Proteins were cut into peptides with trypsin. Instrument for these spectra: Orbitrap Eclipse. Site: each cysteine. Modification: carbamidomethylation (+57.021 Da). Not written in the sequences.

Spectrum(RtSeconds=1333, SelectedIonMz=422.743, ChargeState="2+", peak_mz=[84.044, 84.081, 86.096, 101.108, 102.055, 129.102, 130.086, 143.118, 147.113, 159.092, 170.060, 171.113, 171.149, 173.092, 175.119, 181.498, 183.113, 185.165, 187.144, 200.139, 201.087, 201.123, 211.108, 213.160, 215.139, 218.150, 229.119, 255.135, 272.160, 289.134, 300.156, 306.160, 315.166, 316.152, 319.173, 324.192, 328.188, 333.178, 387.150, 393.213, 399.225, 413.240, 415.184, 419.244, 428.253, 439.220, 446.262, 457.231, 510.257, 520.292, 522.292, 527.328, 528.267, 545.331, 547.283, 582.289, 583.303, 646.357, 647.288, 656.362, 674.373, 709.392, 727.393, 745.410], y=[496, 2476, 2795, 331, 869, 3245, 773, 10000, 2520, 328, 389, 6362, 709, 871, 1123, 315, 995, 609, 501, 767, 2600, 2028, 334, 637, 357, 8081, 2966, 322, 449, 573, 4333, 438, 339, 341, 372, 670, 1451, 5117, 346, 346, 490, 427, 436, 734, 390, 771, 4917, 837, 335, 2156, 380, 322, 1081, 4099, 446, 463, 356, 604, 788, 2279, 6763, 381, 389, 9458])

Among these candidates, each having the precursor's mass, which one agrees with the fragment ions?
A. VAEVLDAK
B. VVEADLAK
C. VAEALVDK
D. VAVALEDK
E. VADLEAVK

A
How many b and y ions does each candidate match? 10 for A, 6 for B, 6 for C, 4 for D and 7 for E.

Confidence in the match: 99%
Interpreted peaks: 84.044 Imm-E-H2O; 84.081 Imm-K-NH3; 86.096 Imm-L/I; 101.108 Imm-K; 102.055 Imm-E; 129.102 y1-H2O; 130.086 y1-NH3; 143.118 a2; 147.113 y1; 171.113 b2; 173.092 internal AE-CO; 185.165 internal VL-CO; 200.139 y2-H2O; 201.087 internal AE; 201.123 y2-NH3; 211.108 internal EV-H2O; 213.160 internal VL; 218.150 y2; 229.119 internal EV; 272.160 a3; 300.156 b3; 315.166 y3-H2O; 316.152 y3-NH3; 328.188 internal VLD; 333.178 y3; 399.225 b4; 413.240 internal AEVL; 428.253 y4-H2O; 446.262 y4; 457.231 internal EVLD; 545.331 y5; 656.362 y6-H2O; 674.373 y6; 727.393 y7-H2O; 745.410 y7